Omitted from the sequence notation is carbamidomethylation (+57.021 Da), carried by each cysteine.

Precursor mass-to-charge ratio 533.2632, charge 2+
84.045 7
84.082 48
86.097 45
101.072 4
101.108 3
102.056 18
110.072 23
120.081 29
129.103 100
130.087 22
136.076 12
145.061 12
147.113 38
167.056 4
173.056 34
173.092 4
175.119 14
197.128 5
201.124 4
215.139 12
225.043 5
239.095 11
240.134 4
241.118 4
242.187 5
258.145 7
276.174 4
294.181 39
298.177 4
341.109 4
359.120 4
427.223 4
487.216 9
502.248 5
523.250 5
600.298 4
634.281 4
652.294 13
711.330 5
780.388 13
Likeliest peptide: (+43.01)-EIKENDFK (prob. 99%)
Elemental formula: C46H72N12O17; Monoisotopic mass: 1064.5138 Da; Bonds covered: 6 of 7
Identified fragments: imm(E-H2O) = 84.045, imm(K-NH3) = 84.082, imm(L/I) = 86.097, imm(K) = 101.108, imm(E) = 102.056, imm(F) = 120.081, y1-H2O = 129.103, y1-NH3 = 130.087, a1 = 145.061, y1 = 147.113, b1 = 173.056, IK internal = 242.187, a2 = 258.145, y2 = 294.181, END-H2O internal = 341.109, END internal = 359.120, KEND internal = 487.216, y4 = 523.250, y5-H2O = 634.281, y5 = 652.294, y6 = 780.388

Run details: The sample was obtained from Homo sapiens. Tissue protein digested; peptides fractionated by basic reversed-phase LC into 12 fractions; label-free LC-MS/MS on Q Exactive (data-dependent acquisition), duplicate injections. Recorded for this sample: material: lung tissue; clinical group: adjacent non-tumor lung; method: label-free LC-MS/MS, Q Exactive, basic reversed-phase fractionation; fraction: bRPLC fraction 10. Proteins were proteolysed with trypsin. The fragments were produced by HCD.